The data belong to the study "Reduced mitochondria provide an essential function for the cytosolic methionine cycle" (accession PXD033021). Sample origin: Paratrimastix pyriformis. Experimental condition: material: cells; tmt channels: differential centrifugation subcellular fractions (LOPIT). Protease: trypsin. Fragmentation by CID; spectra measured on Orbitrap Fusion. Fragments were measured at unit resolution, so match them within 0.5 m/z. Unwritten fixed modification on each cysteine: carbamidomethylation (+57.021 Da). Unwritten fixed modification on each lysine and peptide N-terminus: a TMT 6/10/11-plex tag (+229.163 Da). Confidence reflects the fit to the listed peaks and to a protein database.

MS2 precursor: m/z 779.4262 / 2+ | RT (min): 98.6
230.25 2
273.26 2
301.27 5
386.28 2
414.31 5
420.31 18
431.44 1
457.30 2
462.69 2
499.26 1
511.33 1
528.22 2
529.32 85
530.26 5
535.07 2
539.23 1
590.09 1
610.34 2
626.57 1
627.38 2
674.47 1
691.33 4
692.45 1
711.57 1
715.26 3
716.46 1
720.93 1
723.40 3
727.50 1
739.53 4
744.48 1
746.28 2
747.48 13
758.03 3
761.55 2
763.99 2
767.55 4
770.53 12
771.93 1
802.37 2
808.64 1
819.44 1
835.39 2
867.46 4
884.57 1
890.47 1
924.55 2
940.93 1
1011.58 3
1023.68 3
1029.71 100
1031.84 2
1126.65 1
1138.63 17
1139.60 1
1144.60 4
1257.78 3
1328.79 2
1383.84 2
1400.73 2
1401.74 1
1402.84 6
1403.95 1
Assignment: ALDPLQGVDSASR
ID confidence: firm, 99%
Formula: C63[13C]4H113N18[15N]O23
Theoretical neutral mass: 1556.8361 Da
Error: +1.1 ppm
Bonds covered: 8 of 12
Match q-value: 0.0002
From protein: Proteasome-associated protein ECM29 (PAPYR_4887, A0ABQ8UJV9)
Observed mass: 1556.838 Da
Residues the ladder does not order: P4-L5, S10-R13
Fragment matches:
a1: 273.26
b1: 301.27
b2: 414.31
y4: 420.31
b3: 529.32
b3 isotope: 530.26
y7: 691.33
y7 isotope: 692.45
b5: 739.53
prec-H2O^2+: 770.53
b6: 867.46
b7: 924.55
y10-H2O: 1011.58
b8: 1023.68
y10: 1029.71
b9: 1138.63
b9 isotope: 1139.60
y11: 1144.60
y12: 1257.78